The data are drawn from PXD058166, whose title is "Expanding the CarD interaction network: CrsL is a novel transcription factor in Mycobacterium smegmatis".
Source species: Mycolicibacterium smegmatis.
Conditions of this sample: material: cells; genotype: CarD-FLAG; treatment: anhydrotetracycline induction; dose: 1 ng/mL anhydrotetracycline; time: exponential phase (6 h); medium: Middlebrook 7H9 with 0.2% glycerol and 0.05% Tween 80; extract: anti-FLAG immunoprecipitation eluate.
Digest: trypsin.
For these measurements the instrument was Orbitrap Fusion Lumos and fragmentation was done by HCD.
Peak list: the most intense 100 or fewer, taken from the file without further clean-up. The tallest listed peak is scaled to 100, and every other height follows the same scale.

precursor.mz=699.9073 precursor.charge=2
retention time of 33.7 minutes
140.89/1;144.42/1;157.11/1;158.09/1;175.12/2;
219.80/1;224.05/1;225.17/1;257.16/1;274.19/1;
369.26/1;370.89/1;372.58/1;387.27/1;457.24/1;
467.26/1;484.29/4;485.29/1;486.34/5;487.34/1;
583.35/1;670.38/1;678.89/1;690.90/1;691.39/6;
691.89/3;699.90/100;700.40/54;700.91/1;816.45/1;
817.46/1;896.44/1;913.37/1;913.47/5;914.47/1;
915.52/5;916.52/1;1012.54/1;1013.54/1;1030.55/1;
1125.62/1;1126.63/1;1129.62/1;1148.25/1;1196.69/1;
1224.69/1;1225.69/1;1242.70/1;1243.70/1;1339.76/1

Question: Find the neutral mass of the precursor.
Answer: 1397.800 Da, found by subtracting 1.00728 from the m/z and multiplying the difference by 2.

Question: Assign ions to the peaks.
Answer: 175.12 (y1+), 274.19 (y2+), 387.27 (y3+), 486.34 (y4+), 816.45 (y7+), 915.52 (y8+), 1030.55 (y9+), 1129.62 (y10+), 1242.70 (y11+), 369.26 (b3+), 484.29 (b4+), 583.35 (b5+), 670.38 (b6+), 913.47 (b8+), 457.24 (b8++), 1012.54 (b9+), 1125.62 (b10+), 1224.69 (b11+), 157.11 (y1-H2O+), 158.09 (y1-NH3+), 257.16 (y2-NH3+), 467.26 (b4-NH3+), 896.44 (b8-NH3+), 1196.69 (a11+), 690.90 (p-H2O++), 691.39 (p-NH3++), 699.90 (p++), 485.29 (b4+ 13C), 487.34 (y4+ 13C), 691.89 (p-NH3++ 13C), 700.40 (p++ 13C), 700.91 (p++ 13C2), 817.46 (y7+ 13C), 914.47 (b8+ 13C), 916.52 (y8+ 13C), 1013.54 (b9+ 13C), 1126.63 (b10+ 13C), 1225.69 (b11+ 13C)

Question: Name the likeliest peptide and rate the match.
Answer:
  RLVDVSQDVIVR | very high

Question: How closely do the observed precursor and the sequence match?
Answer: The theoretical value, m/z 699.9068, yields a relative error of +0.7 ppm.

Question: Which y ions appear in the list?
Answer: y1, y2, y3, y4, y7, y8, y9, y10 and y11.